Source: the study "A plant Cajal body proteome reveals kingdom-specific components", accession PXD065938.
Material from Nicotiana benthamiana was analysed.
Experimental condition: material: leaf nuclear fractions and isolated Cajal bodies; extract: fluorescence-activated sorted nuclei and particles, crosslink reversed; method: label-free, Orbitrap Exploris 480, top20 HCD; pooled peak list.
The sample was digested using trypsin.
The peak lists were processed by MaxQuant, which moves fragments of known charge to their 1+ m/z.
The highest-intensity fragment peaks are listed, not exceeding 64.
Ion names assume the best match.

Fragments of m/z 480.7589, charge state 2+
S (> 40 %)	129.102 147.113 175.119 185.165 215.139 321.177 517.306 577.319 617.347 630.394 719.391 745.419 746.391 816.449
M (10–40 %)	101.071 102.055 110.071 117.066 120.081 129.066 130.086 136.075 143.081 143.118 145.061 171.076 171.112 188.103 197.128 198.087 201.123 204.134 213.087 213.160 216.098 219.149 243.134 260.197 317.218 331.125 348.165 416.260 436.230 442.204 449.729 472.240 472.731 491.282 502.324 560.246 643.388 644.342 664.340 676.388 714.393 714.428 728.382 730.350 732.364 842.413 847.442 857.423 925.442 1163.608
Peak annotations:
y4: 517.31
y7: 816.45
y1: 175.12
y6: 745.42
y5: 630.39
a3: 188.10
precursor-NH3²⁺: 472.24
b3-H2O: 198.09
b3: 216.10
y3: 416.26
b2: 145.06
immonium Q: 101.07
a2: 117.07
b4: 331.13
Candidates, best first: {"GSADLTLQR": "high, 99%"}
Mods: none
Molecular formula: C39H69N13O15
Calculated monoisotopic mass: 959.5036 Da
Error: -0.4 ppm
Measured neutral mass: 959.503 Da